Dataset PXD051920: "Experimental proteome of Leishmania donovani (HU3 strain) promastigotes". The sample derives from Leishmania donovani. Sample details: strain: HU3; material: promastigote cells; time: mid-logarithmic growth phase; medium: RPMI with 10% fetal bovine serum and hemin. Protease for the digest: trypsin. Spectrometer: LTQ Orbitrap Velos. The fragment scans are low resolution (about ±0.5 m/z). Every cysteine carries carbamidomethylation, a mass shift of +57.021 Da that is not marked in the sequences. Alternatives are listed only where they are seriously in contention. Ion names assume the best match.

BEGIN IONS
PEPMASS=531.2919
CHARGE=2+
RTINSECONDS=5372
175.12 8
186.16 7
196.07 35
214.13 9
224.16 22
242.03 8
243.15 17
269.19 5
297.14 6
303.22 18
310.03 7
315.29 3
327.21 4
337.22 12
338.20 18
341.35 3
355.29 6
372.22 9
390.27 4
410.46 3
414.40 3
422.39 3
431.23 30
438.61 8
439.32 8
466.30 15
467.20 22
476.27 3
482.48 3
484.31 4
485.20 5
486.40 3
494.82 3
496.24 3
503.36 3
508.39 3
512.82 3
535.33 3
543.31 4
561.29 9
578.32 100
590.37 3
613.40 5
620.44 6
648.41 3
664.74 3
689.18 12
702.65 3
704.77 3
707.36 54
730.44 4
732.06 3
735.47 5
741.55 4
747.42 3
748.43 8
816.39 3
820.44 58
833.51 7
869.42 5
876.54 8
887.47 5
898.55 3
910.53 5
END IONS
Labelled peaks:
  175.12 y1 +R
  303.22 y2 +Q
  431.23 y3 +Q
  578.32 y4 +F
  707.36 y5 +E
  820.44 y6 +L
  355.29 b3 +QLL
  484.31 b4 +E
  887.47 b7 +FQQ
  561.29 y4-NH3
  224.16 b2-H2O
  337.22 b3-H2O
  338.20 b3-NH3
  466.30 b4-H2O
  613.40 b5-H2O
  869.42 b7-H2O
  214.13 a2
  327.21 a3
  467.20 b4-NH3 or y7(2+)
Peptide candidates: {"QLLEFQQR": "near certain"}
PTMs: none; Formula: C47H76N14O14; Calculated mass: 1060.5665 Da; Precursor neutral mass: 1060.569 Da; Order not shown by the fragments: Q1-L2